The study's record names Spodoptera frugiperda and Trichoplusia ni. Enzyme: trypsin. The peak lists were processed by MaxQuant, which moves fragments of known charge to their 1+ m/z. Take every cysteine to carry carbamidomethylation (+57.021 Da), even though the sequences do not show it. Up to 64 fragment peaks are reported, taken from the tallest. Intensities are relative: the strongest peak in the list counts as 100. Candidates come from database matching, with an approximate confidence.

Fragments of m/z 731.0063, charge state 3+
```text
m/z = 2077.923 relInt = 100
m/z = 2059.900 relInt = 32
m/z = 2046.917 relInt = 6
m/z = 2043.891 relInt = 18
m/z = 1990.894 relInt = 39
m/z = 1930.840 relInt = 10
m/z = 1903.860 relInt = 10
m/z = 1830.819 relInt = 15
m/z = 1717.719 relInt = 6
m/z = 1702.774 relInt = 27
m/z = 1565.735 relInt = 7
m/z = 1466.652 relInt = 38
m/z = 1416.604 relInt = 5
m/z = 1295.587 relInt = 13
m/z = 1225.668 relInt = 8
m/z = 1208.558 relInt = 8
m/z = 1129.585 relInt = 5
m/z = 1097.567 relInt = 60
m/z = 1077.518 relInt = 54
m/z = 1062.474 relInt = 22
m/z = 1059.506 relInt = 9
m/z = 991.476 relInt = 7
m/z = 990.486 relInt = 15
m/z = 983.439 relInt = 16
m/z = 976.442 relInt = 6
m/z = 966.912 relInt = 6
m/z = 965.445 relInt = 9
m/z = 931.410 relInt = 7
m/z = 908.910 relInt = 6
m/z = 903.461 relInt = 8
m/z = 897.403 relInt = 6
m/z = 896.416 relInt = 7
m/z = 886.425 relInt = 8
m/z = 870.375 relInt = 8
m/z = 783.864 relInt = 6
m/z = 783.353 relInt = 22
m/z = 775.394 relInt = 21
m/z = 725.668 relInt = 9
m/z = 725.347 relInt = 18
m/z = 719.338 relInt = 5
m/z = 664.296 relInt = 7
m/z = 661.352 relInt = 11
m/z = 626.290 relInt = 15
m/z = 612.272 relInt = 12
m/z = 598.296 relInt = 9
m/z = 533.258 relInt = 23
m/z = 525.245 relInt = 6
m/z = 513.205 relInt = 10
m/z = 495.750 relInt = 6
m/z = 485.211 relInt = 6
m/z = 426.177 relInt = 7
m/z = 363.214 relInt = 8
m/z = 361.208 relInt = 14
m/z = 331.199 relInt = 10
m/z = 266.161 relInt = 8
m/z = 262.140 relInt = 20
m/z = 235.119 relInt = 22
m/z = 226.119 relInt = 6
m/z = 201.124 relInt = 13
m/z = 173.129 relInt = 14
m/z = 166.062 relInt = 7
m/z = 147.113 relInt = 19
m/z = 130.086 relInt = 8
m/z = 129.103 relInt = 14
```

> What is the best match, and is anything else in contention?
1. ISSSNHVGNSMSSQNKGDVDK [confident, 99%]

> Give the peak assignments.
mz,ion
129.103,y1-H2O
130.086,y1-NH3
147.113,y1
173.129,a2
201.124,b2
262.140,y2
361.208,y3
426.177,int. SSNH
495.750,y9²⁺
533.258,y5
598.296,a6
626.290,b6
661.352,y6
775.394,y7
886.425,y8-NH3
896.416,b9
903.461,y8
908.910,y17²⁺
965.445,b19²⁺
990.486,y9
1059.506,y10-H2O
1077.518,y10
1208.558,y11
1295.587,y12
1416.604,b14
1466.652,y14
1565.735,y15
1702.774,y16
1830.819,b18
1903.860,y18
1990.894,y19
2059.900,y20-H2O
2077.923,y20

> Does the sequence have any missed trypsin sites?
Cleavage was missed after K16, for a total of 1.